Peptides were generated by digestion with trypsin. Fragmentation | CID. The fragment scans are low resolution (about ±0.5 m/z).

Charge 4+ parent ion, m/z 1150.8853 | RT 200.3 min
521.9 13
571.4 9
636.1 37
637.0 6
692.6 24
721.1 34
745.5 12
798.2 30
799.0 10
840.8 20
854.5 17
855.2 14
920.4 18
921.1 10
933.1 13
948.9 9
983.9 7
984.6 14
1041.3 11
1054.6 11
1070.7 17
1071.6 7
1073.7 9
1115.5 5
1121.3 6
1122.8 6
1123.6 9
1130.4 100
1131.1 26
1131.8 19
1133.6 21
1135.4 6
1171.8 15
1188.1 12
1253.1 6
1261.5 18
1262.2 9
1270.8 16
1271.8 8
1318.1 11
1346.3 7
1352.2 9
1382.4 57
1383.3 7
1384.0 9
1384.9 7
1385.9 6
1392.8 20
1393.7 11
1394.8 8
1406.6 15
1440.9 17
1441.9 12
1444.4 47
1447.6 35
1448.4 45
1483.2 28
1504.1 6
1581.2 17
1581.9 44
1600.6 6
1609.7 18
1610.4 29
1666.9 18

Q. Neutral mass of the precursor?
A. Take the m/z, subtract 1.00728, multiply what remains by 4, and you get 4599.512 Da.

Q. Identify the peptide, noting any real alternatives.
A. [TMT6plex]-TGK[TMT6plex]PLSVELGPGIMGAIFDGIQRPLSDISSQTQSIYIPR
Assignment confidence: 99%

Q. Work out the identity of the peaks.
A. 521.9 is b6^2 | 571.4 is b7^2 | 636.1 is b8^2 | 692.6 is b9^2 | 721.1 is b10^2 | 745.5 is b3 | 798.2 is b12^2 or y14^2 | 854.5 is b13^2 or y15^2 | 920.4 is b14^2 | 933.1 is b23^3 | 948.9 is b15^2 | 1054.6 is y29^3 | 1121.3 is y20-18^2 | 1123.6 is b7-18 | 1130.4 is y20^2 | 1171.8 is b19^2 | 1188.1 is y21^2 | 1261.5 is y22^2 or y11-18 | 1270.8 is b8 | 1271.8 is b8 M+1 | 1318.1 is y23^2 | 1384.0 is b9 | 1384.9 is b9 M+1 | 1392.8 is y12 | 1393.7 is y12 M+1 | 1440.9 is b10 | 1441.9 is b10 M+1 | 1447.6 is b24^2 or y26^2 | 1581.2 is y29^2 | 1609.7 is y30^2

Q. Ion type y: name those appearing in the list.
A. y12, y20, y21, y23, y29 and y30.

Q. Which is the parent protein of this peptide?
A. V-type proton ATPase catalytic subunit A (Atp6v1a, P50516), residues 82 to 120.